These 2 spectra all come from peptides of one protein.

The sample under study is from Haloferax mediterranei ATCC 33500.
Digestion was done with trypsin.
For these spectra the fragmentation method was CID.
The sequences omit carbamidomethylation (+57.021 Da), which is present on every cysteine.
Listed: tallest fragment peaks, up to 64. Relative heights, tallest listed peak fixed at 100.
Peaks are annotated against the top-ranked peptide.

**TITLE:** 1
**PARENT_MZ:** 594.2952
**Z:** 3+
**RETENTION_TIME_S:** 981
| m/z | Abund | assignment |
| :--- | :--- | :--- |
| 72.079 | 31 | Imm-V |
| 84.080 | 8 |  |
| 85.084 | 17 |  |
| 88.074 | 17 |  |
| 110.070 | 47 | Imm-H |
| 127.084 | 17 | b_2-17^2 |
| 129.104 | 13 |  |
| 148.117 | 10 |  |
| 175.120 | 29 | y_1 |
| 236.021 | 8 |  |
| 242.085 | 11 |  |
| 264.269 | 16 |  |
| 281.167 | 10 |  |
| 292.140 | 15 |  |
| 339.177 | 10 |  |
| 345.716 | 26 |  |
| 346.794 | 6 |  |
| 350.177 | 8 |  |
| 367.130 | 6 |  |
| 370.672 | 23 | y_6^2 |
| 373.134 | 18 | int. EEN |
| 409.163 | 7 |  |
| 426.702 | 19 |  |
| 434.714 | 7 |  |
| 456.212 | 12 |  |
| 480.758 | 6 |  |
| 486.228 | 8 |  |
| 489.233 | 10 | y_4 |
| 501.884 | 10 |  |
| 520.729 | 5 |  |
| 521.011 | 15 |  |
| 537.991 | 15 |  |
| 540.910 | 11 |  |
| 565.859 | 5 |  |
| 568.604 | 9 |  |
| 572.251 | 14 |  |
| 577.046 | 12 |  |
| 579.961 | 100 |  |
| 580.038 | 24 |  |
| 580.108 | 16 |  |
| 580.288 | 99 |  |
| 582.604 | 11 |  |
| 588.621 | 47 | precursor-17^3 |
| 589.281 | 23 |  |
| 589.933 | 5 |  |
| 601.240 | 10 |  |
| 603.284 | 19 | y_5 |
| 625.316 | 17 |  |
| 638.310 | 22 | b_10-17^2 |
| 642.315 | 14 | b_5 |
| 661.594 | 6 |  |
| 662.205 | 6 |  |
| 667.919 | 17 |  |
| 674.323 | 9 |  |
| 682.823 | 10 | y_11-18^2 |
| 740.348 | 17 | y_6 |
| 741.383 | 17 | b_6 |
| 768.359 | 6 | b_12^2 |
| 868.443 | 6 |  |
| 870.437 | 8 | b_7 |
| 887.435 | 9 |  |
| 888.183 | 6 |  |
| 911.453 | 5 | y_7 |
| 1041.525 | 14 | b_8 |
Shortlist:
- RLEENVEK[Carbamyl]HNDQAR: 90%

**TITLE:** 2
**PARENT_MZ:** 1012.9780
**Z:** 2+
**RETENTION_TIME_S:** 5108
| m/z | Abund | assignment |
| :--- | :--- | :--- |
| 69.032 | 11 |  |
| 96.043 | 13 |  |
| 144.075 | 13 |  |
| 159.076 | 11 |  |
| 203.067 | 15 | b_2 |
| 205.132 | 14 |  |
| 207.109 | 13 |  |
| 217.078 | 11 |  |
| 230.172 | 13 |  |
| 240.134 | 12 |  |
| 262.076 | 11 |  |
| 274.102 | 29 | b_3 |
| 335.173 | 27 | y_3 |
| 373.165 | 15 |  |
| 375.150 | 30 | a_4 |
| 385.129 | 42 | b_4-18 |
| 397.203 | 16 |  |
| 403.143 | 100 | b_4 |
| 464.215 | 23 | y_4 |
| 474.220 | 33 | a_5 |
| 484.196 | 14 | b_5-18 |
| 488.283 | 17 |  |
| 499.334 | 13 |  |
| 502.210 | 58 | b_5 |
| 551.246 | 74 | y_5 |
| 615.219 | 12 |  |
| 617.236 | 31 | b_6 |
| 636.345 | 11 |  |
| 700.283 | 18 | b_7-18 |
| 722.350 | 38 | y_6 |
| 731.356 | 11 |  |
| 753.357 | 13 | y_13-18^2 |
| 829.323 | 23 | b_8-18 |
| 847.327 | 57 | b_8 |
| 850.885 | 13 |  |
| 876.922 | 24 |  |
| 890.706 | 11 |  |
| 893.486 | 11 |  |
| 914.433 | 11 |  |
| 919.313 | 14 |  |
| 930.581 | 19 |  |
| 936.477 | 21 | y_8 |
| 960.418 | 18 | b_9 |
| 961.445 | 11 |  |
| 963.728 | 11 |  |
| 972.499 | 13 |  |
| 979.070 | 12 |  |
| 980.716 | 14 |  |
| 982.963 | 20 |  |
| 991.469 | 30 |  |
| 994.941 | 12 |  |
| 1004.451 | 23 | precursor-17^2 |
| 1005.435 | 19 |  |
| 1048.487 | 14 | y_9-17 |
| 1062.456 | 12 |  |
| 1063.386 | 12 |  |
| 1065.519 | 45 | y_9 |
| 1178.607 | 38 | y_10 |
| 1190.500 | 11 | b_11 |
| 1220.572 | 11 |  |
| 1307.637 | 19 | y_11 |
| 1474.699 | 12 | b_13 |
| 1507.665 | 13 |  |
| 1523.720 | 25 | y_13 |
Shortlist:
- SDAEVDTELETLK[Carbamyl]SEMGK: 90%

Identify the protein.
Phage-shock protein (pspA, I3R7X6).

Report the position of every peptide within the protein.
RLEENVEKHNDQAR (63-76), SDAEVDTELETLKSEMGK (215-232).

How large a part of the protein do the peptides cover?
32 of 281 residues (11%).